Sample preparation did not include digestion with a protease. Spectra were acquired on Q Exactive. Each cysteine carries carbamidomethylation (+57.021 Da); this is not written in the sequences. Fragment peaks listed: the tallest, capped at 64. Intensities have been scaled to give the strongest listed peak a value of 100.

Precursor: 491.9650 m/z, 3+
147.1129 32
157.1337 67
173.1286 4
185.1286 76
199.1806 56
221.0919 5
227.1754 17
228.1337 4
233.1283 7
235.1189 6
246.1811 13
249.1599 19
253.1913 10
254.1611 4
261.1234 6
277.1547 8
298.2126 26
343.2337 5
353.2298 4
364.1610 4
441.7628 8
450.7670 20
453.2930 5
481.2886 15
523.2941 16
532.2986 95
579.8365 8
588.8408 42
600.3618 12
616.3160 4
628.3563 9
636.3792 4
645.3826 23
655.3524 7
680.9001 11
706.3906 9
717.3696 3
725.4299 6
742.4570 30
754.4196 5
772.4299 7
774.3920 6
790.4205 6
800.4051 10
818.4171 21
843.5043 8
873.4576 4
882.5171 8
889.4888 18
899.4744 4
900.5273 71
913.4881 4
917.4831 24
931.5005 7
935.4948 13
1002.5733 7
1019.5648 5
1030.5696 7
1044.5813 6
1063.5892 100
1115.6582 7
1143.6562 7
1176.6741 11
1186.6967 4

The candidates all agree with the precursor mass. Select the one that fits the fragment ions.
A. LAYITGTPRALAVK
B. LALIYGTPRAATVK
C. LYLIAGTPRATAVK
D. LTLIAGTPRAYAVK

LALIYGTPRAATVK, labeled B. The b and y ion matches total 6 for A, 14 for B, 8 for C and 3 for D.

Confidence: firm
Matched peaks: y1 147.11; y2 246.18; y7 742.46; y8 843.50; y9 900.53; y9++ 450.77; y10 1063.59; y10++ 532.30; y11 1176.67; y11++ 588.84; y12++ 645.38; y13++ 680.90; b2 185.13; b3 298.21; y7-NH3 725.43; y9-H2O 882.52; y9-H2O++ 441.76; y10-H2O++ 523.29; y11-H2O++ 579.84; y12-H2O++ 636.38; a2 157.13; internal LI-CO 199.18; internal YG 221.09; internal LI 227.18; internal IY-CO 249.16; internal PR 254.16; internal IY 277.15